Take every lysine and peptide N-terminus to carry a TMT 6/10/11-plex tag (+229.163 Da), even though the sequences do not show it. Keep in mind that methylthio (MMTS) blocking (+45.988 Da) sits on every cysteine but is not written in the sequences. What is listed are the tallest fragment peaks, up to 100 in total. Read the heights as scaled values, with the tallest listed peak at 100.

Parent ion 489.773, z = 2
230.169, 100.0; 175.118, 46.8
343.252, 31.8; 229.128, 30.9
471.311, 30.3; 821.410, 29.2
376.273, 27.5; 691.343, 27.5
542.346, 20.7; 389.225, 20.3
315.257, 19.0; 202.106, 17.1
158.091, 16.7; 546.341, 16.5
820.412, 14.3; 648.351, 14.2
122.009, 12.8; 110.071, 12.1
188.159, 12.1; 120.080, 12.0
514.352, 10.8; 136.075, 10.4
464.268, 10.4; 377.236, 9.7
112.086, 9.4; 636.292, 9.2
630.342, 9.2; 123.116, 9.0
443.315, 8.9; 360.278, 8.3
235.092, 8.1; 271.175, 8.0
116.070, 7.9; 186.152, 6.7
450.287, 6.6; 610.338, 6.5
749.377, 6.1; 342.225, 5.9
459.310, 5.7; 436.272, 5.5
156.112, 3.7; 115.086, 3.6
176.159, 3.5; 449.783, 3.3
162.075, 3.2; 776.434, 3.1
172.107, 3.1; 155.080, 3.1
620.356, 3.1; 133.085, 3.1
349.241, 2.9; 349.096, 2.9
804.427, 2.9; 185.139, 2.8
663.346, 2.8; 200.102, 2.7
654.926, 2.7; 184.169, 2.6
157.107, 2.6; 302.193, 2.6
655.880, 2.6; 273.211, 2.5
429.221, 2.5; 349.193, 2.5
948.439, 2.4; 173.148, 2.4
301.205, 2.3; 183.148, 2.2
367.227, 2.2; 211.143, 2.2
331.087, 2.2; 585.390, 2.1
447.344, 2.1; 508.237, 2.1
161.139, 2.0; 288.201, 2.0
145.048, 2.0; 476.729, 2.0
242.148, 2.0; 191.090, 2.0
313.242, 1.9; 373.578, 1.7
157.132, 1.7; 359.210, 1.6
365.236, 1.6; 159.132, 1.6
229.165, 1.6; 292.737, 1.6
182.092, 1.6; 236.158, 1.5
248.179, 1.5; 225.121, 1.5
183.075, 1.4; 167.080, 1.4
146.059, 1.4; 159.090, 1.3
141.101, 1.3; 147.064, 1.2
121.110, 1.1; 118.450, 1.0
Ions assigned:
175.118 → y1
288.201 → y2
508.237 → y4
301.205 → b1
471.311 → b3
542.346 → b4
691.343 → b5
804.427 → b6
157.107 → y1-H2O
158.091 → y1-NH3
271.175 → y2-NH3
273.211 → a1
443.315 → a3
514.352 → a4
663.346 → a5
776.434 → a6
242.148 → int. AVA
112.086 → imm R-NH3
230.169 → whole tag
What it could be: {"AAVACLR": "80%", "something unlisted": "20%"}
Precursor neutral mass: 977.531 Da

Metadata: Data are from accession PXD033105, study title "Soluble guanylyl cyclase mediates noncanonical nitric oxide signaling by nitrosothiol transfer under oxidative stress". Organisms in this study: Mus musculus and Rattus norvegicus. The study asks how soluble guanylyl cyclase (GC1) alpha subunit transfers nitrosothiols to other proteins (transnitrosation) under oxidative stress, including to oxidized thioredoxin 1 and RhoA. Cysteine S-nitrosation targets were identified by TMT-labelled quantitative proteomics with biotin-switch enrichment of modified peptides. Proteins were proteolysed with trypsin. Tandem mass spectra were obtained on Q Exactive HF.